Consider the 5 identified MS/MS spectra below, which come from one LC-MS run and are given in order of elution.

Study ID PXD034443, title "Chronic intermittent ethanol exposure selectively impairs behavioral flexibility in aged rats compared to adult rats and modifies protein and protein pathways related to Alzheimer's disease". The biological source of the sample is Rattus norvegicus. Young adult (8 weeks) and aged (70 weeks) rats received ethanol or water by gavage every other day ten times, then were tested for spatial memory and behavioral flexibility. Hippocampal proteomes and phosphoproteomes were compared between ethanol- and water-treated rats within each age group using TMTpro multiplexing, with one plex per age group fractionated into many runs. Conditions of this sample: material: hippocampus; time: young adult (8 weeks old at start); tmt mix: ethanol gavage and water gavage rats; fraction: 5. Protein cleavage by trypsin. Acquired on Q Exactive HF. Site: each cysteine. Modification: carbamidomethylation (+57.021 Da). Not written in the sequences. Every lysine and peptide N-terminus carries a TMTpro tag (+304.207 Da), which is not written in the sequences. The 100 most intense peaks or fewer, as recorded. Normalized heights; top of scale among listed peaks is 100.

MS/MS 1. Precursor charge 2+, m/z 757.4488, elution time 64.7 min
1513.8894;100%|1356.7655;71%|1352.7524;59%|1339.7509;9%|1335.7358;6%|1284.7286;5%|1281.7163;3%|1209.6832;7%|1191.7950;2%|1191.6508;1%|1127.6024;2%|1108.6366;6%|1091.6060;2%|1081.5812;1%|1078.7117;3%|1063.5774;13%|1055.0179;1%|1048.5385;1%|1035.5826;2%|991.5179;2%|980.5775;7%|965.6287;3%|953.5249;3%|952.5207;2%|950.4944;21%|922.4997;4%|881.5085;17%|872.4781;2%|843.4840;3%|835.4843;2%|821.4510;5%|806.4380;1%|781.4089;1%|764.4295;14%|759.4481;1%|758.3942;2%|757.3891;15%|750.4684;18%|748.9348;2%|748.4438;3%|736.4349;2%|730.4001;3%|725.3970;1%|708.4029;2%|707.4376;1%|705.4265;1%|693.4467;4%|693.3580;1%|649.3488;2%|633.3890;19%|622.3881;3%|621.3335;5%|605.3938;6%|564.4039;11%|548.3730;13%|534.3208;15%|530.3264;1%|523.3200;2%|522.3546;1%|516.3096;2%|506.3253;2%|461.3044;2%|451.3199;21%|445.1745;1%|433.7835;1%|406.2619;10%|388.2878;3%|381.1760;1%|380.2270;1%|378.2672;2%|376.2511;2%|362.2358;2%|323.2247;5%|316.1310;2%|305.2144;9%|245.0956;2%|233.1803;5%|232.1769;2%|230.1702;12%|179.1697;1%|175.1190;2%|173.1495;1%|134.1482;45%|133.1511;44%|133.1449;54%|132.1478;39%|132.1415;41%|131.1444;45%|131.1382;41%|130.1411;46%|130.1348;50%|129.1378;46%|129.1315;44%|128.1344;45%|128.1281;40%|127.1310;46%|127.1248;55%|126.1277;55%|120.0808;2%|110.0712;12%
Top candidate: TQVMGEIK
Assignment confidence: high
Elemental formula: C54[13C]14H118N12[15N]4O19S
Share of listed intensity explained: 77%
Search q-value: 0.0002
From protein: Protein piccolo (Pclo, Q9JKS6)
What each peak is: y1 +K = 451.3199, y2 +I = 564.4039, y3 +E = 693.4467, y4 +G = 750.4684, y5 +M = 881.5085, y6 +V = 980.5775, y7 +Q = 1108.6366, b1 +T = 406.2619, b2 +Q = 534.3208, b3 +V = 633.3890, b4 +M = 764.4295, b5 +G = 821.4510, b6 +E = 950.4944, b7 +I = 1063.5774, y7-NH3 = 1091.6060, b2-H2O = 516.3096, a1 = 378.2672, a2 = 506.3253, a3 = 605.3938, a4 = 736.4349, a6 = 922.4997, a7 = 1035.5826, precursor-H2O²⁺ = 748.4438, precursor-NH3²⁺ = 748.9348, precursor = 1513.8894, intact tag = 305.2144, reporter = 126.1277, reporter = 127.1248, reporter = 127.1310, reporter = 128.1281, reporter = 128.1344, reporter = 129.1315, reporter = 129.1378, reporter = 130.1348, reporter = 130.1411, reporter = 131.1382, reporter = 131.1444, reporter = 132.1415, reporter = 132.1478, reporter = 133.1449, reporter = 133.1511, reporter = 134.1482
Apparently also in the isolation window: DCLINAAK [z=2] - y2 = 522.3546, b3 = 693.3580, y4 = 707.4376, b4 = 806.4380, b6 = 991.5179

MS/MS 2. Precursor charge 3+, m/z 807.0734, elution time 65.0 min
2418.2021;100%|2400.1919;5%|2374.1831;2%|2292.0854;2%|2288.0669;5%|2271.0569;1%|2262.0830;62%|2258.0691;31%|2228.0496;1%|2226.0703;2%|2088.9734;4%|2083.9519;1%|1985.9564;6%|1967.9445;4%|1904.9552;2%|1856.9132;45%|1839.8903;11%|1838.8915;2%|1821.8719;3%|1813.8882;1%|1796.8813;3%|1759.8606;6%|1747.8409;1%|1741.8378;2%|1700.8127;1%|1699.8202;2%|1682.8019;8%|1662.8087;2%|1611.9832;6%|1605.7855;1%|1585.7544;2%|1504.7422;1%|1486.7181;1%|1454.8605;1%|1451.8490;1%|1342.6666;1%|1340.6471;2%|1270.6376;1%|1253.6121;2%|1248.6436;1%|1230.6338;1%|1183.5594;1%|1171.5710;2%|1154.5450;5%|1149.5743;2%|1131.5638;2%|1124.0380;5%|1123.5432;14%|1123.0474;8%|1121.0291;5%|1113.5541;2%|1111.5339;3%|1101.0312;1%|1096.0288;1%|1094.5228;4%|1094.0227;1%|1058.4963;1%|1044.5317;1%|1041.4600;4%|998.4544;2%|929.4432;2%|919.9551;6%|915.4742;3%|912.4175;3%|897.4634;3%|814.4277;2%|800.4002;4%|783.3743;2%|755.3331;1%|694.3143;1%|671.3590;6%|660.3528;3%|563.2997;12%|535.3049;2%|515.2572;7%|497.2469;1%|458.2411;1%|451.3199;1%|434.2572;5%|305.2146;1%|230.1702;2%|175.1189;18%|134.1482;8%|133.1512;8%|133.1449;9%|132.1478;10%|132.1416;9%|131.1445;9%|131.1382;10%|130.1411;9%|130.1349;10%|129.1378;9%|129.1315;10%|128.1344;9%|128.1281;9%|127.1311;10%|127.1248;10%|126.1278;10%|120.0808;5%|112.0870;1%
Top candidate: EEPPGTFSVIEEERPQDR
Assignment confidence: high
Elemental formula: C98[13C]7H164N26[15N]2O37
Share of listed intensity explained: 57%
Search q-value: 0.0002
From protein: Anaphase-promoting complex subunit 2 (Anapc2, F7EWF8)
What each peak is: y1 +R = 175.1189, y4 +PQD = 515.2572, y5 +R = 671.3590, y6 +E = 800.4002, y7 +E = 929.4432, y9 +IE = 1171.5710, y10 +V = 1270.6376, y12 +FS = 1504.7422, y13 +T = 1605.7855, y14 +G = 1662.8087, y15 +P = 1759.8606, y16 +P = 1856.9132, y17 +E = 1985.9564, b1 +E = 434.2572, b2 +E = 563.2997, b3 +P = 660.3528, b5 +PG = 814.4277, b6 +T = 915.4742, b8 +FS = 1149.5743, b9 +V = 1248.6436, b14 = 1904.9552, b17²⁺ +PQD = 1123.0474, y4-H2O = 497.2469, y6-NH3 = 783.3743, y7-NH3 = 912.4175, y8-NH3 = 1041.4600, y9-NH3 = 1154.5450, y10-NH3 = 1253.6121, y11-NH3 = 1340.6471, y12-H2O = 1486.7181, y15-H2O = 1741.8378, y16-H2O = 1838.8915, y16-NH3 = 1839.8903, y16-H2O²⁺ = 919.9551, y17-H2O = 1967.9445, b6-H2O = 897.4634, b7-H2O = 1044.5317, b8-H2O = 1131.5638, b9-H2O = 1230.6338, b17-NH3 = 2228.0496, a2 = 535.3049, R-NH3 immonium = 112.0870, F immonium = 120.0808, intact tag = 305.2146, reporter = 126.1278, reporter = 127.1248, reporter = 127.1311, reporter = 128.1281, reporter = 128.1344, reporter = 129.1315, reporter = 129.1378, reporter = 130.1349, reporter = 130.1411, reporter = 131.1382, reporter = 131.1445, reporter = 132.1416, reporter = 132.1478, reporter = 133.1449, reporter = 133.1512, reporter = 134.1482, b17²⁺ M+1 = 1123.5432, b17²⁺ M+2 = 1124.0380

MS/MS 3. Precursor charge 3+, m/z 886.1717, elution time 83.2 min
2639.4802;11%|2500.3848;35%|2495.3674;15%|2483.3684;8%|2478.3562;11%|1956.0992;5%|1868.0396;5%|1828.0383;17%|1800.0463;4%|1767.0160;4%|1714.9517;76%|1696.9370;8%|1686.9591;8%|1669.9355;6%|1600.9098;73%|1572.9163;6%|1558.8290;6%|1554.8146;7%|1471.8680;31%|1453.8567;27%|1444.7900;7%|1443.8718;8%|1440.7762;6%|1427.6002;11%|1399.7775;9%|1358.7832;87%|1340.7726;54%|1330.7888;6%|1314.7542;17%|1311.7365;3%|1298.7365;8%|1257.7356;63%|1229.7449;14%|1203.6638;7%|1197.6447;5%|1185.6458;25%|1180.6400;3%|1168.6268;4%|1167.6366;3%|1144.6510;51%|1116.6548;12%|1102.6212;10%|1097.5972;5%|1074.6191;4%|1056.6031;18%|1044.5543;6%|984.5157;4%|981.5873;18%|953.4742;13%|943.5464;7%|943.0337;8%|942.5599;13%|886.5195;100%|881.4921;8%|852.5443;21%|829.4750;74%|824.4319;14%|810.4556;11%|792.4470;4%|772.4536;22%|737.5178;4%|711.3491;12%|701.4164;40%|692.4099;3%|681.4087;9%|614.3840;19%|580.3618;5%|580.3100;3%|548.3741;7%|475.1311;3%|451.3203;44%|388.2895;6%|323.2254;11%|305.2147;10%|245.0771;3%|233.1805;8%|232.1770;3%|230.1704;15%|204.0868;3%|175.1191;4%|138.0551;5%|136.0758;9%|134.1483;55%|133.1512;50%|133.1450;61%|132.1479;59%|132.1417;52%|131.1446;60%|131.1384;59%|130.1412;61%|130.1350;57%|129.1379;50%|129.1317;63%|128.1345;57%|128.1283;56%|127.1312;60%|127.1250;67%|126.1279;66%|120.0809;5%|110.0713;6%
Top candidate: KDEYITIENLGASYK
Assignment confidence: high
Elemental formula: C102[13C]21H197N21[15N]6O36
Share of listed intensity explained: 80%
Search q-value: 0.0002
From protein: RING-type E3 ubiquitin transferase (Dzip3, D4A1V8)
What each peak is: y1 +K = 451.3203, y2 +Y = 614.3840, y3 +S = 701.4164, y4 +A = 772.4536, y5 +G = 829.4750, y6 +L = 942.5599, y7 +N = 1056.6031, y8 +E = 1185.6458, y9 +I = 1298.7365, y10 +T = 1399.7775, b1 +K = 737.5178, b2 +D = 852.5443, b3 +E = 981.5873, b4 +Y = 1144.6510, b5 +I = 1257.7356, b6 +T = 1358.7832, b7 +I = 1471.8680, b8 +E = 1600.9098, b9 +N = 1714.9517, b10 +L = 1828.0383, b11²⁺ +G = 943.0337, b12 +A = 1956.0992, y8-H2O = 1167.6366, y8-NH3 = 1168.6268, b6-H2O = 1340.7726, b7-H2O = 1453.8567, b8-NH3²⁺ = 792.4470, b9-H2O = 1696.9370, b11-NH3 = 1868.0396, a4 = 1116.6548, a5 = 1229.7449, a6 = 1330.7888, a7 = 1443.8718, a8 = 1572.9163, a9 = 1686.9591, a10 = 1800.0463, internal-DE = 245.0771, Y immonium = 136.0758, intact tag = 305.2147, reporter = 126.1279, reporter = 127.1250, reporter = 127.1312, reporter = 128.1283, reporter = 128.1345, reporter = 129.1317, reporter = 129.1379, reporter = 130.1350, reporter = 130.1412, reporter = 131.1384, reporter = 131.1446, reporter = 132.1417, reporter = 132.1479, reporter = 133.1450, reporter = 133.1512, reporter = 134.1483

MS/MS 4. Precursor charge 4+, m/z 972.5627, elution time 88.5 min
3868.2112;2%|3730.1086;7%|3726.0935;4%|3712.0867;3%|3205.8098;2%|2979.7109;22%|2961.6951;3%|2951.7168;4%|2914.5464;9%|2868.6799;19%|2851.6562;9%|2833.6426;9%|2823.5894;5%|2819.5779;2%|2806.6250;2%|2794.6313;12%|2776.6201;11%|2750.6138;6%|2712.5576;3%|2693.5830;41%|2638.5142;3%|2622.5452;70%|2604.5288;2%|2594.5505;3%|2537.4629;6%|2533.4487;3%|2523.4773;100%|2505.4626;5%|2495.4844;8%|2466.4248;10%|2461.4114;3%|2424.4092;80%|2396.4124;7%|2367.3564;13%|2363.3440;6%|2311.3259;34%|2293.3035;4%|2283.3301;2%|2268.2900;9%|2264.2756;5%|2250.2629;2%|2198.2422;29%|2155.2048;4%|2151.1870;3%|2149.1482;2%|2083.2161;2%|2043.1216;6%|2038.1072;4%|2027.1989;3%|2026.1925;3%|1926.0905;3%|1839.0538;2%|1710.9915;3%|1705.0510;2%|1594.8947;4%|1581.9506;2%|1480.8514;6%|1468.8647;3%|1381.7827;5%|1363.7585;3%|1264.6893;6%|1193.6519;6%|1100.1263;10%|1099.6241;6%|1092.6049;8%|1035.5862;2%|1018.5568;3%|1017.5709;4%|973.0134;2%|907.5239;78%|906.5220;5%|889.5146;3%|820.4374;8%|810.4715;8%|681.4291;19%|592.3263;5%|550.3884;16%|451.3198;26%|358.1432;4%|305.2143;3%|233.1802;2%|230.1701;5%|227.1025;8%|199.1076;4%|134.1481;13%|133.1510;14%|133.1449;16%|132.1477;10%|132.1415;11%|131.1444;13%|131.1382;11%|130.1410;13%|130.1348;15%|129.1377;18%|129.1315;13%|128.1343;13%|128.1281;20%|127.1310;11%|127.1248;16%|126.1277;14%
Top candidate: TADLDKEVNKGDILVVATGQPEMVK
Assignment confidence: high
Elemental formula: C147[13C]28H296N34[15N]8O52S
Share of listed intensity explained: 41%
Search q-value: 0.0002
From protein: C-1-tetrahydrofolate synthase, cytoplasmic (Mthfd1, P27653)
What each peak is: y1 +K = 451.3198, y2 +V = 550.3884, y3 +M = 681.4291, y4 +E = 810.4715, y5 +P = 907.5239, y6 +Q = 1035.5862, y7 +G = 1092.6049, y8 +T = 1193.6519, y9 +A = 1264.6893, y10 +V = 1363.7585, b3 +TAD = 592.3263, b5 +LD = 820.4374, b7 +KE = 1381.7827, b8 +V = 1480.8514, b9 +N = 1594.8947, b12²⁺ +KGD = 1100.1263, y5-H2O = 889.5146, y6-H2O = 1017.5709, y6-NH3 = 1018.5568, internal-PEM = 358.1432, intact tag = 305.2143, reporter = 126.1277, reporter = 127.1248, reporter = 127.1310, reporter = 128.1281, reporter = 128.1343, reporter = 129.1315, reporter = 129.1377, reporter = 130.1348, reporter = 130.1410, reporter = 131.1382, reporter = 131.1444, reporter = 132.1415, reporter = 132.1477, reporter = 133.1449, reporter = 133.1510, reporter = 134.1481

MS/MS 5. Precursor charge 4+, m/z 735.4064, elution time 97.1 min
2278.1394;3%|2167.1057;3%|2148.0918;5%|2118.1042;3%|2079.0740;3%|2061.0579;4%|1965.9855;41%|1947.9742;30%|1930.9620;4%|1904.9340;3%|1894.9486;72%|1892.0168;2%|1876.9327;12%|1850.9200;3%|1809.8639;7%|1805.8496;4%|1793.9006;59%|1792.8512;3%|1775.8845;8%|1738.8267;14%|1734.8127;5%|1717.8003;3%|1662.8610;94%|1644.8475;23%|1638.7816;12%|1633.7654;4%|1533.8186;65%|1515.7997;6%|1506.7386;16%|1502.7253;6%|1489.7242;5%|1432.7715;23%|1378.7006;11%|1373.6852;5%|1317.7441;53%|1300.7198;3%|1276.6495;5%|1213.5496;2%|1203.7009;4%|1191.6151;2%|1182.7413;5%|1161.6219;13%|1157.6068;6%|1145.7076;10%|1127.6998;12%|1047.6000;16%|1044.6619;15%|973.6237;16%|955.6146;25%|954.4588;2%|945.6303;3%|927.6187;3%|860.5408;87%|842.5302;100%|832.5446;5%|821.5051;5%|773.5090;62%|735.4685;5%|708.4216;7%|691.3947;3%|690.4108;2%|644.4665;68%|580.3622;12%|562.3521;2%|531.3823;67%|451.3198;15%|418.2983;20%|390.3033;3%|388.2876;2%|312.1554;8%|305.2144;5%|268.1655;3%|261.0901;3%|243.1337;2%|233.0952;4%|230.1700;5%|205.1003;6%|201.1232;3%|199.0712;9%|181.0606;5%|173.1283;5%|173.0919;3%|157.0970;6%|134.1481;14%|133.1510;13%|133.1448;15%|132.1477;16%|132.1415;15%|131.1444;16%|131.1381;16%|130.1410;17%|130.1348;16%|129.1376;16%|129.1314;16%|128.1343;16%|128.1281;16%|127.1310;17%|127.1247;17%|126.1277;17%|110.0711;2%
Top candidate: LLIESLATMETDNRPELQEK
Assignment confidence: high
Elemental formula: C115[13C]14H218N28[15N]4O42S
Share of listed intensity explained: 87%
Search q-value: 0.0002
From protein: Ecm29 proteasome adaptor and scaffold (Ecpas, A0A8I6A123)
What each peak is: y1 +K = 451.3198, y2 +E = 580.3622, y3 +Q = 708.4216, y4 +L = 821.5051, y6 +PE = 1047.6000, y7 +R = 1203.7009, y8 +N = 1317.7441, y9 +D = 1432.7715, y10 +T = 1533.8186, y11 +E = 1662.8610, y12 +M = 1793.9006, y13 +T = 1894.9486, y14 +A = 1965.9855, y15 +L = 2079.0740, b1 +L = 418.2983, b2 +L = 531.3823, b3 +I = 644.4665, b4 +E = 773.5090, b5 +S = 860.5408, b6 +L = 973.6237, b7 +A = 1044.6619, b8 +T = 1145.7076, b14 = 1892.0168, b16 +PE = 2118.1042, y2-H2O = 562.3521, y3-H2O = 690.4108, y3-NH3 = 691.3947, y8-NH3 = 1300.7198, y10-H2O = 1515.7997, y11-H2O = 1644.8475, y12-H2O = 1775.8845, y13-H2O = 1876.9327, y14-H2O = 1947.9742, y15-H2O = 2061.0579, y16-H2O = 2148.0918, b5-H2O = 842.5302, b6-H2O = 955.6146, b8-H2O = 1127.6998, a1 = 390.3033, a5 = 832.5446, a6 = 945.6303, internal-AT = 173.0919, internal-SL-CO = 173.1283, internal-SL = 201.1232, internal-TM-CO = 205.1003, internal-TM = 233.0952, internal-IE = 243.1337, internal-ME = 261.0901, intact tag = 305.2144, reporter = 126.1277, reporter = 127.1247, reporter = 127.1310, reporter = 128.1281, reporter = 128.1343, reporter = 129.1314, reporter = 129.1376, reporter = 130.1348, reporter = 130.1410, reporter = 131.1381, reporter = 131.1444, reporter = 132.1415, reporter = 132.1477, reporter = 133.1448, reporter = 133.1510, reporter = 134.1481